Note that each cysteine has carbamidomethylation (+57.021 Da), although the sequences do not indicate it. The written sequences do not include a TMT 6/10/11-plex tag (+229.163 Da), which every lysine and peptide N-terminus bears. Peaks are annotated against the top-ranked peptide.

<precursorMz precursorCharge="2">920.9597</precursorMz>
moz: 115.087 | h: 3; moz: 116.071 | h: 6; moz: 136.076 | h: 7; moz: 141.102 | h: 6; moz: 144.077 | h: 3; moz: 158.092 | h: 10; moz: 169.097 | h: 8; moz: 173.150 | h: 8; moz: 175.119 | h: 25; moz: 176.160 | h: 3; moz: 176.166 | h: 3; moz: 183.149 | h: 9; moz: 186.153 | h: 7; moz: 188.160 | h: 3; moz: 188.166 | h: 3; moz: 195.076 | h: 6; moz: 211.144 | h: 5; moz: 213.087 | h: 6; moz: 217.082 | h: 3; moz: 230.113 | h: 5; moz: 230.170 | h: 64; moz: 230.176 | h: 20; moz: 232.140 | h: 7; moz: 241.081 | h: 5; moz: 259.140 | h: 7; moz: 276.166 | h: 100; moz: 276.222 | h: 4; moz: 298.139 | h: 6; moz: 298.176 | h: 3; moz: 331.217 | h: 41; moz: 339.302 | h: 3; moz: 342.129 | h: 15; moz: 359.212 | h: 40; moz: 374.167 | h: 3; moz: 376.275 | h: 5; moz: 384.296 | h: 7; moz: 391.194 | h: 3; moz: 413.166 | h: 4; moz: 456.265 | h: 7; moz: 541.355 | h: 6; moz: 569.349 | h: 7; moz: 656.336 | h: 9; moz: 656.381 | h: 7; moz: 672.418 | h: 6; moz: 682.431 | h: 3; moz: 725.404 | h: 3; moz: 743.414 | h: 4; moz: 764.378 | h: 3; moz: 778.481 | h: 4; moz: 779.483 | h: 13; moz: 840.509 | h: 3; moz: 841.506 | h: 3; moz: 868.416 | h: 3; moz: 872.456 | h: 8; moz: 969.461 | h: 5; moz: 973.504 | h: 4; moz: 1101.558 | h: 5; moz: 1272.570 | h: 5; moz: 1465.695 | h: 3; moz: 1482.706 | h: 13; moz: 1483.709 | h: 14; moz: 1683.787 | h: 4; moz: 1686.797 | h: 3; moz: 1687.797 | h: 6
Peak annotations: 276.17 (y2), 230.17 (intact tag), 331.22 (a1), 359.21 (b1), 175.12 (y1), 1483.71 (y13 M+1), 1482.71 (y13), 158.09 (y1-NH3), 183.15 (internal-PL-CO), 872.46 (b6), 569.35 (b3), 456.27 (b2), 136.08 (imm(Y)), 259.14 (y2-NH3), 656.38 (b4), 541.36 (a3), 969.46 (y8), 1272.57 (y11), 1101.56 (b8), 211.14 (internal-PL), 230.11 (internal-TQ), 973.50 (b7), 743.41 (b5), 868.42 (y7), 217.08 (internal-SE), 298.18 (internal-PLS), 374.17 (y3-NH3), 391.19 (y3), 725.40 (b5-H2O)
Sequences that fit:
1. EPLSSETQYSVDTR (very high, 99%)
Molecular formula: C75[13C]4H126N19[15N]O30
Calculated monoisotopic mass: 1839.9053 Da
Precursor error: -0.3 ppm
Share of listed intensity explained: 67%
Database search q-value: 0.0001
Order not shown by the fragments: Y9-V11

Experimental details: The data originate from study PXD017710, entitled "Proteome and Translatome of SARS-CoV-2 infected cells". Sample organism: Homo sapiens. Sample conditions: run type: fraction series; material: cells; fraction: 1. Digestion was done with trypsin. Data were collected with HCD fragmentation on Q Exactive HF.